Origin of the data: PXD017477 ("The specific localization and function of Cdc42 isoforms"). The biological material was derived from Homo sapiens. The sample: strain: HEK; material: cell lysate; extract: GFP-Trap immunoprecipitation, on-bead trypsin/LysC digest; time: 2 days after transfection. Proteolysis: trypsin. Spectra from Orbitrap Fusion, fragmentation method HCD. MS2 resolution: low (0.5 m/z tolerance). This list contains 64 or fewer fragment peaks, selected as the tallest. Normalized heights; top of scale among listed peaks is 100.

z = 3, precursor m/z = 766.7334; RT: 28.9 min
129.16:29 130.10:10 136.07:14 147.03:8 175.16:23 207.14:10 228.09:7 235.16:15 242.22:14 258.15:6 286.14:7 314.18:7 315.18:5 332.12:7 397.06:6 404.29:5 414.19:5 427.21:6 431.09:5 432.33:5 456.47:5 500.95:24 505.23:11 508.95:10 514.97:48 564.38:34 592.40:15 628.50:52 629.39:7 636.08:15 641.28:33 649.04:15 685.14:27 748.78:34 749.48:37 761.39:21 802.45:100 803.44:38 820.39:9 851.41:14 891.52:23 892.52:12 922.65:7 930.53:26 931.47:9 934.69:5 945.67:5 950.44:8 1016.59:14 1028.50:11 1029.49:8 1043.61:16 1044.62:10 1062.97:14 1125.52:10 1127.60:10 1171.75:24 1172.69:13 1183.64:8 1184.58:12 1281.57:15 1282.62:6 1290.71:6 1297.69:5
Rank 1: SMSRNPFAHVQLKPTVTNDR (0.99)
Chemical formula: C98H160N32O30S
Calculated monoisotopic mass: 2297.1699 Da
Explained intensity: 56%
Bonds covered: 10 of 19
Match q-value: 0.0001
Protein: BAR/IMD domain-containing adapter protein 2 (BAIAP2, Q9UQB8)
Position in protein: 509-528
Annotation:
175.16  y1
404.29  y3
505.23  y4
802.45  y7
930.53  y8
1043.61  y9
1171.75  y10
636.08  y11^2
820.39  b7
891.52  b8
1028.50  b9
514.97  b9^2
1127.60  b10
564.38  b10^2
628.50  b11^2
685.14  b12^2
748.78  b13^2
1062.97  b19^2
803.44  y7 M+1
892.52  b8 M+1
931.47  y8 M+1
1029.49  b9 M+1
1044.62  y9 M+1
1172.69  y10 M+1